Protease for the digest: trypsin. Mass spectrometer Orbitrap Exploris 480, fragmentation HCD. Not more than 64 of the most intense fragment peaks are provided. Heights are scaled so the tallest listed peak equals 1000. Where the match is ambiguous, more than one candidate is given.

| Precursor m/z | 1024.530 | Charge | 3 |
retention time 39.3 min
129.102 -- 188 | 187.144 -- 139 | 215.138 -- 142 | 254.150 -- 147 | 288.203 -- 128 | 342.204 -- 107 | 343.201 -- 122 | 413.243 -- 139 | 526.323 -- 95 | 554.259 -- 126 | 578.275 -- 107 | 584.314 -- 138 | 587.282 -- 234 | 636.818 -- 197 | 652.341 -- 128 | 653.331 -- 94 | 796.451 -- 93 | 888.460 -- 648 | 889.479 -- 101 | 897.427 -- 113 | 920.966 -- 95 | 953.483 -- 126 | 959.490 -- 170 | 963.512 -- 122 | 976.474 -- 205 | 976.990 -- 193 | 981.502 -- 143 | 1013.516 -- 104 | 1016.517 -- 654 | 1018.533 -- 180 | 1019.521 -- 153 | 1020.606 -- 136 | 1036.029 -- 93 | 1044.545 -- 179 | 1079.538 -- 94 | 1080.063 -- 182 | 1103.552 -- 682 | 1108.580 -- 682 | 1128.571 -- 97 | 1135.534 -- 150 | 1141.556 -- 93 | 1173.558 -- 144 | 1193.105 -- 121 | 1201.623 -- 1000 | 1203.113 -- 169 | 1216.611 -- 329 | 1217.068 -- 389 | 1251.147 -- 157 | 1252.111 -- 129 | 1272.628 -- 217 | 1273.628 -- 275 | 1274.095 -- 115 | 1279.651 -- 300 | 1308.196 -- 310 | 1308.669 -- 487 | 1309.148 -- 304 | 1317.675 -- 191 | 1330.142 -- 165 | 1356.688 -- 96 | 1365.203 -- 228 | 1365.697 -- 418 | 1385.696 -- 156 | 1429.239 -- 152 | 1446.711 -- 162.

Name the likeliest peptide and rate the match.
LTGANGGVWGAYFGEHRFMPLLLSHNVK
Estimated confidence: almost certain

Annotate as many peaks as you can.
y1-H2O = 129.102, a2 = 187.144, b2 = 215.138, b3-H2O = 254.150, b4 = 343.201, b7-NH3 = 554.259, y5 = 584.314, b8-H2O = 652.341, b8-NH3 = 653.331, y13²⁺ = 796.451, y15²⁺ = 889.479, prec-H2O³⁺ = 1018.533, y9 = 1020.606, y17-NH3²⁺ = 1036.029, y17²⁺ = 1044.545, y18²⁺ = 1080.063, y19²⁺ = 1108.580, y20-NH3²⁺ = 1193.105, y20²⁺ = 1201.623, y21²⁺ = 1251.147, y22²⁺ = 1279.651, y23²⁺ = 1308.196, b25²⁺ = 1356.688, y24²⁺ = 1365.203, y24²⁺ isotope = 1365.697, y26²⁺ = 1429.239

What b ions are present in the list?
b2, b4 and b25.

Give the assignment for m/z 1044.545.
m/z 1044.545 is due to y17²⁺, that is, the last 17 residues (YFGEHRFMPLLLSHNVK), charge 2+.

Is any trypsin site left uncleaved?
1 missed: after R17.